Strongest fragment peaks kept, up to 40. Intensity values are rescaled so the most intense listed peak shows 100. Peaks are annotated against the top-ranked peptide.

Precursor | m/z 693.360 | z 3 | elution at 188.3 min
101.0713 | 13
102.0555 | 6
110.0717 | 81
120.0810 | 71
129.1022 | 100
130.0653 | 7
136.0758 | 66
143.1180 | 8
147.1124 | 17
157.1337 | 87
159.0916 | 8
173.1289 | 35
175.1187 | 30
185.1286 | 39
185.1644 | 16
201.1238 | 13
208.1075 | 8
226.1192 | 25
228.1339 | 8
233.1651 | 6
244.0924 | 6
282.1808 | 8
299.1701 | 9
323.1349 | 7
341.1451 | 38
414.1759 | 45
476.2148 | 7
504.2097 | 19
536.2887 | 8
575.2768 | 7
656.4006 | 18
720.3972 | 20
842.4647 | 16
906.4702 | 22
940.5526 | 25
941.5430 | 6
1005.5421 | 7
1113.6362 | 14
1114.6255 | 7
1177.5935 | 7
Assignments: {"immonium Q": 101.0713, "y1-H2O": 129.1022, "immonium Y": 136.0758, "y1": 147.1124, "a2": 157.1337, "b2": 185.1286, "b3": 299.1701, "PQD internal": 341.1451, "PQDY internal": 504.2097, "y4": 536.2887, "y6": 720.3972, "y8": 906.4702, "y9-CH4SO": 941.5430, "y9": 1005.5421}
Best hit: ALNPQDYVATVADALKM[+15.9949]NK (prob. 0.90)
Modified residues: oxidation on M17 | Theoretical neutral mass: 2077.0514 Da | Intensity explained: 48% | Protein match: Solute carrier family 12 member 9 (SLC12A9, Q9BXP2) | Position in protein: 677-695 | Neutral mass: 2077.058 Da | Order not shown by the fragments: A1-L2, P4-T10, A12-D13, A14-L15, K16-N18

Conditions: The analysed material came from Homo sapiens. Conditions of this sample: material: primary fibroblasts; treatment: interleukin 1-beta; extract: cytoplasmic fraction; method: Q Exactive, data-dependent, label-free. Proteins were digested with trypsin. Fragmentation = HCD.